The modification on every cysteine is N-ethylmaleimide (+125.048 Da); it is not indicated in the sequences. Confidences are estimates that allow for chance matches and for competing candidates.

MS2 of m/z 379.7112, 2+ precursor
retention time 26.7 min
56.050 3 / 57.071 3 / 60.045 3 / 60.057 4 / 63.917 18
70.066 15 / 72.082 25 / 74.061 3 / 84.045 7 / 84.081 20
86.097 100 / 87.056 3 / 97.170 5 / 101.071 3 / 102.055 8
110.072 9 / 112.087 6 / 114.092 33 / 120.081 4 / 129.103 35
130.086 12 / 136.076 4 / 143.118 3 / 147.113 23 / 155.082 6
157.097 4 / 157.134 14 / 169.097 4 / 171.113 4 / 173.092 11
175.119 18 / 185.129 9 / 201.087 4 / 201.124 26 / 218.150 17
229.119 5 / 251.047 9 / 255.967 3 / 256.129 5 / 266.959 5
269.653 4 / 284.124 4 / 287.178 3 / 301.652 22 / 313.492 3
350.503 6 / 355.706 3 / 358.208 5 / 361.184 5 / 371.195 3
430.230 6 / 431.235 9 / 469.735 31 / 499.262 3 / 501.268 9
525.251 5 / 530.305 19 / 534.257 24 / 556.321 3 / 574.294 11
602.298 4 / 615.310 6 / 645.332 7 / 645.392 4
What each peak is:
| m/z | ion |
|---|---|
| 175.119 | y(1) |
| 361.184 | y(3) |
| 574.294 | y(5) |
| 645.332 | y(6) |
| 185.129 | b(2) |
| 157.134 | a(2) |
| 371.195 | parent-NH3(2+) |
| 72.082 | Imm-V |
| 84.045 | Imm-E-H2O |
| 86.097 | Imm-L/I |
| 87.056 | Imm-N |
| 102.055 | Imm-E |
| 112.087 | Imm-R-NH3 |
Assignment: LANVEGR (prob. 95%)
Molecular formula: C31H55N11O11; Precursor error: -0.5 ppm; Share of listed intensity explained: 31%; Bonds covered: 4 of 6; Protein: GTPase activating protein and centrosome-associated, isoform B (GAPcenA, A8JNN5); Organism: Drosophila melanogaster

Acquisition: Sampled organism(s): Drosophila melanogaster. The sample: strain: S2R+; material: cells; genotype: control knockdown (lacZ dsRNA). Digestion protease: trypsin. Spectra were acquired by HCD fragmentation; the instrument was Q Exactive Plus.